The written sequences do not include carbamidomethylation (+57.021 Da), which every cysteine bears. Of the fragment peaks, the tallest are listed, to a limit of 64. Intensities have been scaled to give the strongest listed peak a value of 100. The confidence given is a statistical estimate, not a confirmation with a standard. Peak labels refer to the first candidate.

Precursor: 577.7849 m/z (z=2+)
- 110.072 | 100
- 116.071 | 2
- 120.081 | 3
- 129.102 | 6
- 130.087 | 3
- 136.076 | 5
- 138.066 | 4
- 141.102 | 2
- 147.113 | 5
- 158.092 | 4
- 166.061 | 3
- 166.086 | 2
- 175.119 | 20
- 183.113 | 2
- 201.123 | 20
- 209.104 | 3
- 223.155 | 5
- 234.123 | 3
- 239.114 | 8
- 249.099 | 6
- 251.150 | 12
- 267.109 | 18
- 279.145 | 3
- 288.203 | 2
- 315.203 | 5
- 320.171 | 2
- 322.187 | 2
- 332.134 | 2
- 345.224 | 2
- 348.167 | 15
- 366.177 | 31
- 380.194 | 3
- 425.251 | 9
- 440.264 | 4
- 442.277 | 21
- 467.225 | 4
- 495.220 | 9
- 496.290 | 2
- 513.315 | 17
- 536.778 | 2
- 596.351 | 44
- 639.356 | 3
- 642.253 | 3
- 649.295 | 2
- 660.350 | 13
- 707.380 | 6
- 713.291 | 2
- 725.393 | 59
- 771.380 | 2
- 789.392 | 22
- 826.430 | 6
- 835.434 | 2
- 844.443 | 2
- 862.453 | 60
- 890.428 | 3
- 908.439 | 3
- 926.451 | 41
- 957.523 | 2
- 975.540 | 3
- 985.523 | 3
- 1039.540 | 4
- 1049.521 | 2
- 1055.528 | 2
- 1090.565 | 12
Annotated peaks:
* 175.119 = y1
* 288.203 = y2
* 345.224 = y3
* 442.277 = y4
* 513.315 = y5
* 660.350 = y6
* 789.392 = y7
* 926.451 = y8
* 1039.540 = y9
* 366.177 = b3
* 495.220 = b4
* 642.253 = b5
* 713.291 = b6
* 158.092 = y1-NH3
* 425.251 = y4-NH3
* 496.290 = y5-NH3
* 596.351 = y6-CH4SO
* 725.393 = y7-CH4SO
* 771.380 = y7-H2O
* 862.453 = y8-CH4SO
* 908.439 = y8-H2O
* 975.540 = y9-CH4SO
* 348.167 = b3-H2O
* 649.295 = b6-CH4SO
* 201.123 = a2
* 467.225 = a4
* 223.155 = internal-LH-CO
* 239.114 = internal-HE-CO
* 249.099 = internal-HE-H2O
* 251.150 = internal-LH
* 267.109 = internal-HE
* 380.194 = internal-LHE
* 110.072 = H immonium
Shortlist: {"DLHEM(ox)APGLR": "99%"}
Mods: oxidation on M5 | Molecular formula: C48H79N15O16S | Calculated monoisotopic mass: 1153.5550 Da | Observed mass: 1153.555 Da | Order taken from the database: none

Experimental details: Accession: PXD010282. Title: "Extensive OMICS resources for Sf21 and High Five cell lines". The study's record names Spodoptera frugiperda and Trichoplusia ni. Sample details: strain: Sf21; material: cells; extract: tryptic peptides, high pH reversed-phase prefractionated; method: MaxQuant Andromeda peak list, HCD FTMS. Enzyme: trypsin. Charge deconvolution was applied to those fragments whose charge was readable.